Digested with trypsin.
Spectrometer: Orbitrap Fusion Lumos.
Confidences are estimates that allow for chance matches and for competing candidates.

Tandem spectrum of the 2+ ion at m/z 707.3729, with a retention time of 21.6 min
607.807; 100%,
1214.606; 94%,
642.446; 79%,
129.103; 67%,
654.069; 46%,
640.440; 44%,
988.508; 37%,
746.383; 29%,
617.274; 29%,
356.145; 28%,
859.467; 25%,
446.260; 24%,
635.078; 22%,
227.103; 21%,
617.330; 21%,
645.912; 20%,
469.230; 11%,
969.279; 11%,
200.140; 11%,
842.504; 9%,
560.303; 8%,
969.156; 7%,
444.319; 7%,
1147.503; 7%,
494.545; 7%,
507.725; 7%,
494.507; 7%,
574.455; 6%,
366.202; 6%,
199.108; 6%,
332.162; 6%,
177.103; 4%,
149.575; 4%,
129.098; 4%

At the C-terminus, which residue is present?
Residue: lysine (K).

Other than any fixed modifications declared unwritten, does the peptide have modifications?
No modification to report.

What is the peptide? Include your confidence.
1) AKPEEIWNPTTK, 99%

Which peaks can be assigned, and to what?
129.103 is y1-18, 199.108 is internal PT, 200.140 is b2, 227.103 is internal PE, 356.145 is internal PEE, 446.260 is y4, 469.230 is internal PEEI, 560.303 is y5, 607.807 is y10^2, 746.383 is y6, 859.467 is y7, 988.508 is y8, 1214.606 is y10

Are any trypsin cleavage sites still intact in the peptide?
None were missed.

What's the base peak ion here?
The peak at m/z 607.807 belongs to y10^2, i.e. the last 10 residues (PEEIWNPTTK), charge 2+.

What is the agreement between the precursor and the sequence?
With a calculated m/z of 707.3723, the error comes to +0.9 ppm.